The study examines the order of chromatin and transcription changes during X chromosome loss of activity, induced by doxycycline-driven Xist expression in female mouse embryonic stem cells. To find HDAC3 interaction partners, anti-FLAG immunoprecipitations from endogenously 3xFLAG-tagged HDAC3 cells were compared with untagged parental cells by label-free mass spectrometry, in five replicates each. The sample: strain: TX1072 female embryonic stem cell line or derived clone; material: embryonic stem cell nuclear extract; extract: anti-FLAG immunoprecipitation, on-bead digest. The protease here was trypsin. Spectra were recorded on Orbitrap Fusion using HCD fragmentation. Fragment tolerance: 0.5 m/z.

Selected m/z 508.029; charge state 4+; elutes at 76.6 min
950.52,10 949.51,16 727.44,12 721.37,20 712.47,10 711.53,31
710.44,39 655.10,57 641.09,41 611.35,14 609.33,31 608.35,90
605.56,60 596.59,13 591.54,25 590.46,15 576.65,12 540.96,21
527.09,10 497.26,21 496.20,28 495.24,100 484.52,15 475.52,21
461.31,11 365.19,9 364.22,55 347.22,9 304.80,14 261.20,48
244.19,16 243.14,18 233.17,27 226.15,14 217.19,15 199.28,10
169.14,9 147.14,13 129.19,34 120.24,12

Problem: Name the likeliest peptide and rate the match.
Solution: FLVHNVKELEVLLMCNK
Est. probability: 0.99
Other contenders: nothing close

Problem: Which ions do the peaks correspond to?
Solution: 495.24 y(4), 608.35 y(5), 605.56 b(10)++, 655.10 b(11)++, 364.22 y(3), 261.20 y(2) or b(2), 710.44 b(6), 129.19 y(1)-H2O, 609.33 y(5) iso1, 496.20 y(4) iso1, 233.17 a(2), 475.52 y(8)++ or b(8)-H2O++, 540.96 b(9)++, 721.37 y(6), 243.14 b(2)-H2O or y(2)-H2O, 949.51 y(8), 484.52 b(8)++, 611.35 b(5), 304.80 y(5)++, 147.14 y(1), 596.59 y(10)++ or b(10)-H2O++, 950.52 y(8) iso1, 365.19 y(3) iso1, 347.22 y(3)-NH3

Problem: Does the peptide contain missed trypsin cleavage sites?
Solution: The enzyme failed to cut after K7, giving a count of 1.